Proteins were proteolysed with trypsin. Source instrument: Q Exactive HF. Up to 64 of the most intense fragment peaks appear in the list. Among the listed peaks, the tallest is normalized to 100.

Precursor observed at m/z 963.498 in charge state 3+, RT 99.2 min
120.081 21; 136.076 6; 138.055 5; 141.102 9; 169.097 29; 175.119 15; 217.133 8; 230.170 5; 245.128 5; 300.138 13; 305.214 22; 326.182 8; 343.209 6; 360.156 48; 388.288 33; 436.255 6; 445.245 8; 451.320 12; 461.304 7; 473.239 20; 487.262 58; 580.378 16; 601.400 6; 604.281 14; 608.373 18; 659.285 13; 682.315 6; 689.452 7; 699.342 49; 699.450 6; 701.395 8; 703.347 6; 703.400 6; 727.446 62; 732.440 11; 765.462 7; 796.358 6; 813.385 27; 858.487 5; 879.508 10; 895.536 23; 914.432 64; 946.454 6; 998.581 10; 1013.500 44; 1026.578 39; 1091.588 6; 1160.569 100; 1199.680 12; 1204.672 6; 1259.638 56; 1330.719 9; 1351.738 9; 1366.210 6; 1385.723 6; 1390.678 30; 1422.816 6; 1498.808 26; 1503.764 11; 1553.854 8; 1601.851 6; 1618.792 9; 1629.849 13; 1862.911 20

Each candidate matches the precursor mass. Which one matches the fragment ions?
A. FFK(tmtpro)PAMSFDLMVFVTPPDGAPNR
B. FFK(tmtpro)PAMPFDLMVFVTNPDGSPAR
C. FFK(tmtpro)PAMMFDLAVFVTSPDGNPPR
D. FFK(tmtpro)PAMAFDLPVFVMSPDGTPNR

Best fit: B
Matched b and y ions stand at 5 for A, 19 for B, 5 for C and 6 for D.

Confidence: high
Matched peaks: 120.081 -> Imm-F, 141.102 -> int. PA-CO, 169.097 -> int. PA, 175.119 -> y1, 217.133 -> int. PF-CO, 245.128 -> int. PF, 300.138 -> int. PAM, 305.214 -> cleaved tag, 326.182 -> y3-NH3, 343.209 -> y3, 360.156 -> int. PFD, 473.239 -> int. PFDL, 487.262 -> y5, 580.378 -> int. FK(tmtpro), 601.400 -> int. K(tmtpro)PA, 604.281 -> int. PFDLM, 659.285 -> int. PAMPFD, 682.315 -> y7-NH3, 699.342 -> y7, 699.450 -> a3, 703.347 -> int. PFDLMV, 727.446 -> b3, 732.440 -> int. K(tmtpro)PAM, 796.358 -> y8-NH3, 813.385 -> y8, 895.536 -> b5, 914.432 -> y9, 998.581 -> a6, 1013.500 -> y10, 1026.578 -> b6, 1160.569 -> y11, 1259.638 -> y12, 1385.723 -> b9, 1390.678 -> y13, 1498.808 -> b10, 1503.764 -> y14, 1601.851 -> a11, 1618.792 -> y15, 1629.849 -> b11, 1862.911 -> y17